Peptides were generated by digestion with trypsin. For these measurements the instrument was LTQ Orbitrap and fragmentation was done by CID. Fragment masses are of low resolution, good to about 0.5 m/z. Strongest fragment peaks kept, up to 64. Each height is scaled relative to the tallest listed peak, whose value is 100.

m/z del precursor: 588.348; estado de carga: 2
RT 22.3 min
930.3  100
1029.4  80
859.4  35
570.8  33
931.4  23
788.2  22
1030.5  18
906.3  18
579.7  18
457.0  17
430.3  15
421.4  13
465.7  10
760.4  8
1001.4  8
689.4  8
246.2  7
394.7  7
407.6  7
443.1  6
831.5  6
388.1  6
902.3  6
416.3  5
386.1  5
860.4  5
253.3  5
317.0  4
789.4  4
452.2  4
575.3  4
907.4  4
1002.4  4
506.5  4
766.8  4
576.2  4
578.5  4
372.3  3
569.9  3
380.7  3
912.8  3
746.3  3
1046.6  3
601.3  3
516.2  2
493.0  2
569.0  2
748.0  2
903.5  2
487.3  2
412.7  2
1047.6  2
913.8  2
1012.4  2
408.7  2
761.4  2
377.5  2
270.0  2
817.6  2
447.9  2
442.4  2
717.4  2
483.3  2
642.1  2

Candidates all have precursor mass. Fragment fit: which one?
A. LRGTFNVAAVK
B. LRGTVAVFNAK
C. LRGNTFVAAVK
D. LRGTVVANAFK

A

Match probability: 0.99
What each peak is:
246.2	y2
270.0	b2
317.0	y3
388.1	y4
430.3	b8^2
465.7	b9^2
575.3	b5
601.3	y6
689.4	b6
788.2	b7
789.4	b7 isotope
859.4	b8
860.4	b8 isotope
906.3	y9
907.4	y9 isotope
930.3	b9
931.4	b9 isotope
1012.4	b10-NH3
1029.4	b10
1030.5	b10 isotope